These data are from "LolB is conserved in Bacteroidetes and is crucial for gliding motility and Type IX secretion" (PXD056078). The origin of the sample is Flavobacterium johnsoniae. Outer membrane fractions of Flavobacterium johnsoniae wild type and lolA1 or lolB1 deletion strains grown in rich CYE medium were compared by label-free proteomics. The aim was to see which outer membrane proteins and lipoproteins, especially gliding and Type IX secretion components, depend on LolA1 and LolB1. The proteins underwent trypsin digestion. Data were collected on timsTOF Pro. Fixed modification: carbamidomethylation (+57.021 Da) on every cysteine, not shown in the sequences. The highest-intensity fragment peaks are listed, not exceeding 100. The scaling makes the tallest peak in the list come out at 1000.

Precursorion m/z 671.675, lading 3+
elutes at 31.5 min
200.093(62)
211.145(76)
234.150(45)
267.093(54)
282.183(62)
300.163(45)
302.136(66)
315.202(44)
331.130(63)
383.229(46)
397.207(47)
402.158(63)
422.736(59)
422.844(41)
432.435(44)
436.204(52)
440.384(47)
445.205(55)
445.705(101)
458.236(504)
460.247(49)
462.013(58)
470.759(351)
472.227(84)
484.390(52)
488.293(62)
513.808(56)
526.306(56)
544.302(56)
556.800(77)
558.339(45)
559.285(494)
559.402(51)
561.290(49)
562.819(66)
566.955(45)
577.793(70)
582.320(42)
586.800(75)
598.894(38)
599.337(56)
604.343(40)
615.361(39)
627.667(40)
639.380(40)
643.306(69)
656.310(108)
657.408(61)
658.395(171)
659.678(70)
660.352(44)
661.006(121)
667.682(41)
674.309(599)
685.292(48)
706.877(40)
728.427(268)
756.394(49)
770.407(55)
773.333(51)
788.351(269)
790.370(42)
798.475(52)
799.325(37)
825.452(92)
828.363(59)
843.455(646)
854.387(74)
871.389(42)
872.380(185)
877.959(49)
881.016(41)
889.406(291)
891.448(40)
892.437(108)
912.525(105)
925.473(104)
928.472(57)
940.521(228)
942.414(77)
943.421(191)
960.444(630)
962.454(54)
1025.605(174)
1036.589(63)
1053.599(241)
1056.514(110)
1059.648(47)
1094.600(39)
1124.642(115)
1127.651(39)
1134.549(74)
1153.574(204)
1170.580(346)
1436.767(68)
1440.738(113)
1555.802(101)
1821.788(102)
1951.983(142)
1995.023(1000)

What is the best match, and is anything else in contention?
KTSGLGIADPIATNDTPEGR
Assignment confidence: firm

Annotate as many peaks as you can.
211.15 (internal-PI), 282.18 (internal-PIA), 383.23 (internal-PIAT), 397.21 (internal-IADP), 436.20 (y8-H2O++), 445.21 (y8++), 458.24 (y4), 470.76 (b10++), 526.31 (b6-H2O), 544.30 (b6), 559.29 (y5), 562.82 (b12++), 604.34 (b13-H2O++), 639.38 (b7-H2O), 643.31 (y12++), 656.31 (y6-H2O), 674.31 (y6), 728.43 (b8), 788.35 (y7), 825.45 (b9-H2O), 843.46 (b9), 871.39 (y8-H2O), 872.38 (y8-NH3), 889.41 (y8), 891.45 (b18++), 892.44 (y18++), 940.52 (b10), 942.41 (y9-H2O), 943.42 (y9-NH3), 960.44 (y9), 1025.61 (a11), 1053.60 (b11), 1056.51 (y10-NH3), 1124.64 (b12), 1170.58 (y11), 1555.80 (b16)

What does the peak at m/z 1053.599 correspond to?
For m/z 1053.599, the assignment is b11: the first 11 residues (KTSGLGIADPI), charge 1+.

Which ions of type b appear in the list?
b6, b8, b9, b10, b11, b12, b16 and b18.

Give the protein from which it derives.
Outer membrane protein OmpA (SAMN05444388_103241, A0A1M5KWV7), residues 186 to 205.

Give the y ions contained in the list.
y4, y5, y6, y7, y8, y9, y11, y12 and y18.